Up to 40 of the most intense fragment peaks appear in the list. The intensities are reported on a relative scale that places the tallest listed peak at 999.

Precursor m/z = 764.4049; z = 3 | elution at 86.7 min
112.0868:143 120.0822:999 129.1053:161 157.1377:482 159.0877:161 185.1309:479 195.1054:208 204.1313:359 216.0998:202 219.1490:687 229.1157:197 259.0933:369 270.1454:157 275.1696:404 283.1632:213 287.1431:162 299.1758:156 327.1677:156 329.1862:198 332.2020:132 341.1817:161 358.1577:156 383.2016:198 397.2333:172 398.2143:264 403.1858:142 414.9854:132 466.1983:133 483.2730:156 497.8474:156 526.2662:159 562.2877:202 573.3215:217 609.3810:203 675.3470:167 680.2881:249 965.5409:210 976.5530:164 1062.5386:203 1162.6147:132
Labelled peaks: 120.0822 = immonium F; 185.1309 = b2; 204.1313 = y2; 275.1696 = y3; 329.1862 = y7-H2O 2+; 332.2020 = b3; 562.2877 = y6; 1062.5386 = y11
ID: IAFVEELTNLVSGDKLSAEAGK - fairly high, 90%
Calculated mass: 2290.2056 Da
Error: -5.6 ppm
Share of listed intensity explained: 31%
Bonds covered: 6 of 21
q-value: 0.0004
Source protein: UDP-N-acetylglucosamine 1-carboxyvinyltransferase (Cgl0352, Q8NTF5)
Precursor neutral mass: 2290.193 Da
Stretches of unproven order: I1-A2, V4-V11, S12-L16, S17-E19, G21-K22

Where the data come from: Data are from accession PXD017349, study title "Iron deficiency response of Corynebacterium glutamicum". Sample from Corynebacterium glutamicum ATCC 13032. Conditions of this sample: strain: ATCC 13032; genotype: wild type; material: cells; medium: glucose minimal medium; time: late exponential phase; treatment: regular iron; dose: 36 µM iron. Enzyme: trypsin. Instrument used: TripleTOF 6600.